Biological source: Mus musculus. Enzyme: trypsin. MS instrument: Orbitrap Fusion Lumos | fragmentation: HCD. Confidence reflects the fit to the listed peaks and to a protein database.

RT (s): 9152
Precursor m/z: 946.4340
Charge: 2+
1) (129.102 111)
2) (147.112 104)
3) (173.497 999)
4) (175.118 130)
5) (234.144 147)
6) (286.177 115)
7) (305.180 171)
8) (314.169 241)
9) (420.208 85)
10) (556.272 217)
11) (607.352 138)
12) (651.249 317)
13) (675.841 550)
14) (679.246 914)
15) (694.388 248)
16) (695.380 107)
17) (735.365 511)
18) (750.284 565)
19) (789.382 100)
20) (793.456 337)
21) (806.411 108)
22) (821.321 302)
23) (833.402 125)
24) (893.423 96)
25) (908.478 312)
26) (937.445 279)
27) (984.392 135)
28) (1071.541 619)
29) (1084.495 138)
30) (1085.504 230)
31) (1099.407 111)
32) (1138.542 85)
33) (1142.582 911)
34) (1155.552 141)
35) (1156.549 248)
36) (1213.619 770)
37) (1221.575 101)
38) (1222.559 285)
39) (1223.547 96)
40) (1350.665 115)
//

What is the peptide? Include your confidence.
[Gln->pyro-Glu]-QDWEHAAYDVSFATIR
Chance of being right: 99%
Other contenders: -

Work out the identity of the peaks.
{"y1+": 175.118, "ATI internal": 286.177, "y5+": 607.352, "a5+": 651.249, "y12++": 675.841, "b5+": 679.246, "y6+": 694.388, "b6+": 750.284, "y7+": 793.456, "b7+": 821.321, "y14++": 833.402, "y8+": 908.478, "b8+": 984.392, "y9+": 1071.541, "b9+": 1099.407, "y10+": 1142.582, "y11+": 1213.619, "y12+": 1350.665}

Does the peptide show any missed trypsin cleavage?
No missed sites.

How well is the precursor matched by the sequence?
m/z calculated: 946.4341. Resulting error: -0.1 ppm.

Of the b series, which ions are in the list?
b5, b6, b7, b8 and b9.